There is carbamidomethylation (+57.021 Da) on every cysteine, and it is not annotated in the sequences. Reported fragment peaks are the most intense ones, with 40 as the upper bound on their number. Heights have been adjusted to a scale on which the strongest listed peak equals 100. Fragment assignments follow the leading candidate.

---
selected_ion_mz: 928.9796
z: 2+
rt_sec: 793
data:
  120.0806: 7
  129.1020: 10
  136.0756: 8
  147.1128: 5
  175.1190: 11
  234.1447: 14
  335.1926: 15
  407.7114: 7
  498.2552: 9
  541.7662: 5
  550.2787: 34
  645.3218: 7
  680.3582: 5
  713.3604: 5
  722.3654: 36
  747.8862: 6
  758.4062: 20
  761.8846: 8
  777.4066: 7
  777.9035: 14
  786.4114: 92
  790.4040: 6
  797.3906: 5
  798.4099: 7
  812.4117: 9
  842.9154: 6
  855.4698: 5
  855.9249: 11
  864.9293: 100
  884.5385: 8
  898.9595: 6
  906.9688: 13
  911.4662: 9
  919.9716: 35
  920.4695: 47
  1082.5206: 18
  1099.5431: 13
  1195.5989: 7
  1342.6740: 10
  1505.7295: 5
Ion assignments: y_1 +K 147.1128, y_2 +S 234.1447, y_3 +T 335.1926, y_4 +Y 498.2552, y_5 +F 645.3218, y_6 +I 758.4062, y_13++ 786.4114, b_8 855.4698, b_10 +ED 1099.5431, b_10++ 550.2787, b_12++ +IF 680.3582, b_13++ +Y 761.8846, b_14++ +T 812.4117, b_15++ +S 855.9249, y_1-H2O 129.1020, y_13-H2O++ 777.4066, y_13-NH3++ 777.9035, b_10-NH3 1082.5206, b_10-NH3++ 541.7662, b_11-NH3 1195.5989, b_12-NH3 1342.6740, b_13-NH3 1505.7295, prec-H2O++ 919.9716, prec-NH3++ 920.4695, F immonium 120.0806, Y immonium 136.0756
Likeliest peptide: VADGTVRREDIFYTSK
ID confidence: 0.99
Modified residues: none
Formula: C81H129N23O27
Calculated mass: 1855.9428 Da
Explained intensity: 65%
Species: Mus musculus
Precursor neutral mass: 1855.945 Da

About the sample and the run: The sample is from Mus musculus. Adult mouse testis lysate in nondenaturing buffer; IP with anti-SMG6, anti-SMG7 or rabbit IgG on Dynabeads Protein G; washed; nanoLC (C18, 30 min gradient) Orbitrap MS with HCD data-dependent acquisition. Sample details: material: chromatoid body from testis; genotype: Smg6 germ-cell conditional knockout (Ngn3-Cre); extract: DDX4 immunoprecipitation (chromatoid body isolation). The proteins had been digested by trypsin. Peptides were fragmented with HCD and the spectra were recorded on LTQ Orbitrap Elite.